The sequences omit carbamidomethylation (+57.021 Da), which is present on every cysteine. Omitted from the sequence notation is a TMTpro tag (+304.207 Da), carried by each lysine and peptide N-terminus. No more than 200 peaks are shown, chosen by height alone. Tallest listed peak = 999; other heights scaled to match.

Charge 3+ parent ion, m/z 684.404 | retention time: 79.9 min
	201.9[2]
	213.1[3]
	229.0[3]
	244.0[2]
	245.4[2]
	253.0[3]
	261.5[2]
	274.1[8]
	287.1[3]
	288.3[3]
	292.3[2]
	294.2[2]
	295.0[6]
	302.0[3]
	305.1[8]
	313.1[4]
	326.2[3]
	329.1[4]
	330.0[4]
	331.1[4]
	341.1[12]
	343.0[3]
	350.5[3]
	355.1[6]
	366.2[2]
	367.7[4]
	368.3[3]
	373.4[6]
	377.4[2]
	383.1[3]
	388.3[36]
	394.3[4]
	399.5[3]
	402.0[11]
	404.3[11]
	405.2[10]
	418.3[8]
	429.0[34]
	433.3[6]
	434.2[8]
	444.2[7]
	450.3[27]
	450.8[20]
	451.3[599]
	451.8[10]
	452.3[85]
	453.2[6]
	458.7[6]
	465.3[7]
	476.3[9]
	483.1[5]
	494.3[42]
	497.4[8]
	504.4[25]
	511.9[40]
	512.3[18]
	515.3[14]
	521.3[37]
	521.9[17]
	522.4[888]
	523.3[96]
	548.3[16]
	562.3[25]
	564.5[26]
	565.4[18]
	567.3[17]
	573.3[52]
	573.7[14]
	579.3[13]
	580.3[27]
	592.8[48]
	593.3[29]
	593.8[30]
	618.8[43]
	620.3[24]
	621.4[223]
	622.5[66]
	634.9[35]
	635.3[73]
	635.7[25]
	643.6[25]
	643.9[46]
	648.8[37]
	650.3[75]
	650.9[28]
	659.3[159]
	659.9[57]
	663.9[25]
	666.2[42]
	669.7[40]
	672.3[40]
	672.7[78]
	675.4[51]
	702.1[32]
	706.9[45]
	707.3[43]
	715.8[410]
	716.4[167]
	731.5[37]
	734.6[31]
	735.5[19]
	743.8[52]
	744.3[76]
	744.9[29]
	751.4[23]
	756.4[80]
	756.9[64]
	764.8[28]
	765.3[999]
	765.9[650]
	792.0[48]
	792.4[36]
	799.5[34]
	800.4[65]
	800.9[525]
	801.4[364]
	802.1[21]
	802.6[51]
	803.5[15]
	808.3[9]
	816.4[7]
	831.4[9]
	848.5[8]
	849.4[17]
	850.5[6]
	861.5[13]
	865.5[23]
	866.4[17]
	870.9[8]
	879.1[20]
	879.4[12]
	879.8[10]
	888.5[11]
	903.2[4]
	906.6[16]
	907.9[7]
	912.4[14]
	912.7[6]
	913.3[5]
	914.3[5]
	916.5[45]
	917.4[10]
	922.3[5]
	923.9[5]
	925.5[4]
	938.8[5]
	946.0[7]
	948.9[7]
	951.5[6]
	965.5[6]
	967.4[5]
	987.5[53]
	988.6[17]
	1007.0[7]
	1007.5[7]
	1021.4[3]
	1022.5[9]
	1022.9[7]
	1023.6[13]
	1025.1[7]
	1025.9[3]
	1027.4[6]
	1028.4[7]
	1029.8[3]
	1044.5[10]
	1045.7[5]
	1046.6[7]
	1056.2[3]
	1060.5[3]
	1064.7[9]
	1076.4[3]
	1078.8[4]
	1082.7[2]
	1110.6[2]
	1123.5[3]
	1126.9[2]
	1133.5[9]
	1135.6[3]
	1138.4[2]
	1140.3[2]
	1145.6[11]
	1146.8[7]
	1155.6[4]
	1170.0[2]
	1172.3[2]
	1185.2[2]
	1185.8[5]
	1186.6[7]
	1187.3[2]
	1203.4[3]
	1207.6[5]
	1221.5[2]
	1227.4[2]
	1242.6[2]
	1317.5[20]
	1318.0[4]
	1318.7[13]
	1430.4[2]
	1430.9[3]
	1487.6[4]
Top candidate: VDVLANAGTGDLVAK (secure)
Modified residues: only the fixed ones | Theoretical neutral mass: 2050.1920 Da | Explained intensity: 54% | Cleavages seen: 7 of 14 | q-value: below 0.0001 | Source protein: Secreted protein (KY5_1957c, A0A291Q657) | Location: 346-360 | Measured neutral mass: 2050.190 Da
Peak assignments:
451.3 → y_1
494.3 → b_7²⁺
522.4 → y_2
523.3 → y_2 isotope
564.5 → b_9-H2O²⁺
592.8 → b_10-H2O²⁺
621.4 → y_3
622.5 → y_3 isotope
650.3 → b_11-H2O²⁺
659.3 → b_11²⁺
706.9 → b_12-H2O²⁺
715.8 → b_12²⁺
731.5 → b_4
734.6 → y_4
735.5 → y_4 isotope
765.3 → b_13²⁺
792.0 → b_14-H2O²⁺
800.9 → b_14²⁺
916.5 → b_6
917.4 → b_6 isotope
987.5 → b_7
988.6 → b_7 isotope

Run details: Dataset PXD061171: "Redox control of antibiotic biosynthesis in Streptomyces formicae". The sample under study is from Streptomyces formicae. Sample details: material: whole-cell biomass; medium: SFM agar; time: 5 days growth. Digest: trypsin. Mass spectrometer: Orbitrap Eclipse. Fragmentation method: CID. The fragment scans are low resolution (about ±0.5 m/z).